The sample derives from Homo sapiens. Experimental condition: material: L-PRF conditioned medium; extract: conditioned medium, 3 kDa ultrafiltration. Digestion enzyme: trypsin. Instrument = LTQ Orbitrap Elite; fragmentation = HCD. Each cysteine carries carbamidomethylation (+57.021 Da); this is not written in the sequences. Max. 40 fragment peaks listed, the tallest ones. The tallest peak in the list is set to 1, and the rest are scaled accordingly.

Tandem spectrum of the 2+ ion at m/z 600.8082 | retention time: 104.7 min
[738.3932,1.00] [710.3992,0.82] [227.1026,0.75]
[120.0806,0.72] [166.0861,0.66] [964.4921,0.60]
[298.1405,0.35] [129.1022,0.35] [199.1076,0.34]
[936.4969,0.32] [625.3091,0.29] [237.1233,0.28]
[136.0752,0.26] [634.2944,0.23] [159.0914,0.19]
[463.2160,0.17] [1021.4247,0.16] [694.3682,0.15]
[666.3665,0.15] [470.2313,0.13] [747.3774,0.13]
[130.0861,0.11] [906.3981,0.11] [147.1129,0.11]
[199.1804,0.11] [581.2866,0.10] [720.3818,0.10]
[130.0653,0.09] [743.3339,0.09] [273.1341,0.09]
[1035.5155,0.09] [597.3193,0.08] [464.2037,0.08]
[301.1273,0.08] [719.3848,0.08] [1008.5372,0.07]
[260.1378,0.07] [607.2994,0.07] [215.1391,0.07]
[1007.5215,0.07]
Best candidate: YRGFTIPEAF (prob. 80%)
Ion assignments: b6 (738.3932), a6 (710.3992), int(PE) (227.1026), immonium F (120.0806), y1 (166.0861), b8 (964.4921), int(PEA) (298.1405), int(PE-CO) (199.1076), a8 (936.4969), b5 (625.3091), y2 (237.1233), immonium Y (136.0752), y4 (463.2160), b6-H2O (720.3818), b5-H2O (607.2994), int(TI) (215.1391)